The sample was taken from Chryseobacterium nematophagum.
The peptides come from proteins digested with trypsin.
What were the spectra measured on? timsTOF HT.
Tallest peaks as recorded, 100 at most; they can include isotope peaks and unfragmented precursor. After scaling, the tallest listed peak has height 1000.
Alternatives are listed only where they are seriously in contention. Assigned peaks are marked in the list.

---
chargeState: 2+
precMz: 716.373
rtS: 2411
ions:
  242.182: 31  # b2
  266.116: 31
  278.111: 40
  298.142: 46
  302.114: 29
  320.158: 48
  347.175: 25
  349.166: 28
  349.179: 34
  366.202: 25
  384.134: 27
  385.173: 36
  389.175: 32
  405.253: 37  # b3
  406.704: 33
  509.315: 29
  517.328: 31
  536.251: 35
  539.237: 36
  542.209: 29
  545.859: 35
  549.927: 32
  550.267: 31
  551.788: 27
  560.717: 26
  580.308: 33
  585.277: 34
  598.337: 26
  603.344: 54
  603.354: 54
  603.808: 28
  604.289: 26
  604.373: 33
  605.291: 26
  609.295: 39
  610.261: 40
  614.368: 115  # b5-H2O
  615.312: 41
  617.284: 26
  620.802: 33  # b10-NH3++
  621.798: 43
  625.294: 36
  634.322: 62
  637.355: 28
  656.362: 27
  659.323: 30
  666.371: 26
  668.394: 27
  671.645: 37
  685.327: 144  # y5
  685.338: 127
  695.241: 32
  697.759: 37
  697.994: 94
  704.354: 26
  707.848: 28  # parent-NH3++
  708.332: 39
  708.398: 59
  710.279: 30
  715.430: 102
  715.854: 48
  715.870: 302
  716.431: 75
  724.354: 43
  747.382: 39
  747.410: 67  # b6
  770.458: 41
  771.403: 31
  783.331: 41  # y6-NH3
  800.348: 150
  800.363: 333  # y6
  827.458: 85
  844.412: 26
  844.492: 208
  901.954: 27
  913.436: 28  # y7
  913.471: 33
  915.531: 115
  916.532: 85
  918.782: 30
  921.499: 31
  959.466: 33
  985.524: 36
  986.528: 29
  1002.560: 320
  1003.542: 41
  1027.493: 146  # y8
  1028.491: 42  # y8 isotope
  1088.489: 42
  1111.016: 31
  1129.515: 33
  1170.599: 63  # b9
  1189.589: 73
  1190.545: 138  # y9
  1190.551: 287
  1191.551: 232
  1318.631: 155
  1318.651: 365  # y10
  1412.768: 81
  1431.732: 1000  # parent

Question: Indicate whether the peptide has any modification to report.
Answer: Yep: deamidation on N6.

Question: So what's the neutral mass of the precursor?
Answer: Subtract 1.00728 from the m/z and multiply the result by 2: 1430.731 Da.

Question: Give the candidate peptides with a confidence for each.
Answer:
- IKYNIN[Deamidated]FFESR | confident

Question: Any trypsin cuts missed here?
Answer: Yes, 1; the enzyme did not cut after K2.

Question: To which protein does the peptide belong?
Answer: Uncharacterized protein (D1631_02835, A0A3M7TBQ4), residues 235 to 245 (shared; other genes: 1).

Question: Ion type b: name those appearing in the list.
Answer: b2, b3, b6 and b9.